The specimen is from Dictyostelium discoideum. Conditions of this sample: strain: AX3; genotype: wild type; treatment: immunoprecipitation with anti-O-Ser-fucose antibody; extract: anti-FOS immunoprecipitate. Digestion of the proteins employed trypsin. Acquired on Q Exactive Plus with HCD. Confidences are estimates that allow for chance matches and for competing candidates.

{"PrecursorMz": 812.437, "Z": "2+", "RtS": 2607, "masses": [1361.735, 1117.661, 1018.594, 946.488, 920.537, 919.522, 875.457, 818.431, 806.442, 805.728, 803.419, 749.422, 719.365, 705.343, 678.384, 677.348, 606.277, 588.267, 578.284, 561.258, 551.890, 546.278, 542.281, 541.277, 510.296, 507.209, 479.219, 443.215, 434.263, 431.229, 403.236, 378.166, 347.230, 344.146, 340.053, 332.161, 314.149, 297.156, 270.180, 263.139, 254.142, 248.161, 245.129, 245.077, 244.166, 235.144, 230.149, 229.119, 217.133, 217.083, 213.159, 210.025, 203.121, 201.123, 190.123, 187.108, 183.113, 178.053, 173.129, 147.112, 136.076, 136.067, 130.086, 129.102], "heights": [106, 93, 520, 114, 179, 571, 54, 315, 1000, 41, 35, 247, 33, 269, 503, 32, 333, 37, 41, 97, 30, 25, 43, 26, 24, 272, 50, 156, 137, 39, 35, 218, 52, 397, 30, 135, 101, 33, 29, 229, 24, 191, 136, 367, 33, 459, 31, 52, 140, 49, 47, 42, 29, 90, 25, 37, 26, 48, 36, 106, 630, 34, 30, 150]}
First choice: YVDEVVIGAPFSVTK
Certainty: secure, 99%
Molecular formula: C76H118N16O23 | Cleavages seen: 12 of 14 | Stretches of unproven order: Y1-V2, P10-F11
Fragment assignments: {"129.10": "y1-H2O+", "130.09": "y1-NH3+", "136.08": "imm. Y", "147.11": "y1+", "173.13": "internal-VT-CO", "183.11": "internal-VT-H2O", "187.11": "internal-SV", "201.12": "internal-VT", "213.16": "internal-VI", "217.08": "internal-DE-CO", "229.12": "internal-EV", "230.15": "y2-H2O+", "235.14": "a2+", "245.08": "internal-DE", "245.13": "b2-H2O+", "248.16": "y2+", "263.14": "b2+", "270.18": "internal-VIG", "314.15": "internal-PFS-H2O", "332.16": "internal-PFS", "344.15": "internal-VDE", "347.23": "y3+", "378.17": "b3+", "431.23": "internal-PFSV", "434.26": "y4+", "443.22": "internal-VDEV", "507.21": "b4+", "578.28": "a5+", "588.27": "b5-H2O+", "606.28": "b5+", "677.35": "a6+", "678.38": "y6+", "705.34": "b6+", "749.42": "y7+", "806.44": "y8+", "818.43": "b7+", "875.46": "b8+", "919.52": "y9+", "946.49": "b9+", "1018.59": "y10+", "1117.66": "y11+", "1361.74": "y13+"}